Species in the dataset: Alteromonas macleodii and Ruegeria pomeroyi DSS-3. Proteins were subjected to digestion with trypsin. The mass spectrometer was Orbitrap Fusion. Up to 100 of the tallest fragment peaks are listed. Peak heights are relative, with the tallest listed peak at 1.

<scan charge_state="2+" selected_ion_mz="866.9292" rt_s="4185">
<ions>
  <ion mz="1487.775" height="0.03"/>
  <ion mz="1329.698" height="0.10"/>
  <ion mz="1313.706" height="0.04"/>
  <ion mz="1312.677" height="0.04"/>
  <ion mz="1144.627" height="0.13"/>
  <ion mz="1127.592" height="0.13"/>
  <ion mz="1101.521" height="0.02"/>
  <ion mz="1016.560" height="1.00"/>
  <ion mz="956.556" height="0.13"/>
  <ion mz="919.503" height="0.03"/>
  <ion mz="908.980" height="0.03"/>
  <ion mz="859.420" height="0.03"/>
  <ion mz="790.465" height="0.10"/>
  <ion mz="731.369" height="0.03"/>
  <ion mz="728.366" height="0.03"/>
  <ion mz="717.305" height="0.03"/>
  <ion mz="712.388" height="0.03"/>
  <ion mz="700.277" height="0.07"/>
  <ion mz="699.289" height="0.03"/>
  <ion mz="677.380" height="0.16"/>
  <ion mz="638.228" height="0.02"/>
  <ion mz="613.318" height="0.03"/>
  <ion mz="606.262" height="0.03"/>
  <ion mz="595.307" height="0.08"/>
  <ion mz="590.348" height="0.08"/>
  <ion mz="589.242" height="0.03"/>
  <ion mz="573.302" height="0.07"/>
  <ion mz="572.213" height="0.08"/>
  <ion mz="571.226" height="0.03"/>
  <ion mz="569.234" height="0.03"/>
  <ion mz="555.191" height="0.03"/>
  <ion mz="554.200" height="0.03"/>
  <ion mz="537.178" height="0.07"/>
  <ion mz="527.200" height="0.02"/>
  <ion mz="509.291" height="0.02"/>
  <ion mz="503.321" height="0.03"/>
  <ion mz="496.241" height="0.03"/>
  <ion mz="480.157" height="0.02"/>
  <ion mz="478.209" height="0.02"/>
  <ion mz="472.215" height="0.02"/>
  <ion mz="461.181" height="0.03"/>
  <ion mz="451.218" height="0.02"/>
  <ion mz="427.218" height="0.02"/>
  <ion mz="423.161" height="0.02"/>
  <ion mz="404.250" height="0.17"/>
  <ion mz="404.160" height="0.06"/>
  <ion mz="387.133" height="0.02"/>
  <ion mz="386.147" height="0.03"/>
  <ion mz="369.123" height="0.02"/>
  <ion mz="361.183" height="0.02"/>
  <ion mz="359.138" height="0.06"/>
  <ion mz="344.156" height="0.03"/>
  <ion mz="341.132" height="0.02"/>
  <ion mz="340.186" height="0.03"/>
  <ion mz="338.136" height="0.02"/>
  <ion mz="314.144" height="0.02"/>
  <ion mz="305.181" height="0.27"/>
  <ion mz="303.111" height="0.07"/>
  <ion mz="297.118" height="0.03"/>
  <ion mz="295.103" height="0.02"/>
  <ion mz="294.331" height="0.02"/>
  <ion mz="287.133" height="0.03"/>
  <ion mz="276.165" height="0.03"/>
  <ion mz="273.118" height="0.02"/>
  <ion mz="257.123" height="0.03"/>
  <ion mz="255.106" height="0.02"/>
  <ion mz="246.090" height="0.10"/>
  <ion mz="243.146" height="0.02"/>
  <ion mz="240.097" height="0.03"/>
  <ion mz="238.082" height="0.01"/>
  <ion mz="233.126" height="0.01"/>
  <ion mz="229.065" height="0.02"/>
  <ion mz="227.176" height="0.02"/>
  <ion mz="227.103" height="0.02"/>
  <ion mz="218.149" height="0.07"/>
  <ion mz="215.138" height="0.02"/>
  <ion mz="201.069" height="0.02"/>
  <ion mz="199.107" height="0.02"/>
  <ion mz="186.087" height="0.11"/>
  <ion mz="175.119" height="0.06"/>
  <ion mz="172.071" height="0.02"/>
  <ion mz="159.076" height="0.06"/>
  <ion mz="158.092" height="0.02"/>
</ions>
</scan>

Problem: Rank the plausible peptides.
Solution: MNGTGQQPELSSVVSAK
Match probability: 99%
Other candidates: none in contention

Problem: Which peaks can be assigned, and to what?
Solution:
| m/z | ion |
|---|---|
| 218.149 | y(2) |
| 305.181 | y(3) |
| 404.250 | y(4) |
| 503.321 | y(5) |
| 590.348 | y(6) |
| 677.380 | y(7) |
| 790.465 | y(8) |
| 919.503 | y(9) |
| 1016.560 | y(10) |
| 1144.627 | y(11) |
| 1329.698 | y(13) |
| 1487.775 | y(15) |
| 246.090 | b(2) |
| 303.111 | b(3) |
| 404.160 | b(4) |
| 461.181 | b(5) |
| 589.242 | b(6) |
| 717.305 | b(7) |
| 1127.592 | y(11)-NH3 |
| 1312.677 | y(13)-NH3 |
| 229.065 | b(2)-NH3 |
| 386.147 | b(4)-H2O |
| 387.133 | b(4)-NH3 |
| 571.226 | b(6)-H2O |
| 572.213 | b(6)-NH3 |
| 699.289 | b(7)-H2O |
| 700.277 | b(7)-NH3 |
| 158.092 | int(GQ-CO) |
| 159.076 | int(GT) |
| 172.071 | int(NG) |
| 186.087 | int(GQ) |
| 199.107 | int(PE-CO) |
| 227.103 | int(PE) |
| 255.106 | int(NGT-H2O) |
| 257.123 | int(QQ) |
| 273.118 | int(NGT) |
| 287.133 | int(TGQ) |
| 314.144 | int(GQQ) |
| 340.186 | int(PEL) |
| 344.156 | int(GTGQ) |
| 427.218 | int(PELS) |
| 613.318 | int(PELSSV) |

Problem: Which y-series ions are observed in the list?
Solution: y2, y3, y4, y5, y6, y7, y8, y9, y10, y11, y13 and y15.

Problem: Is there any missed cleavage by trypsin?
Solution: It has none.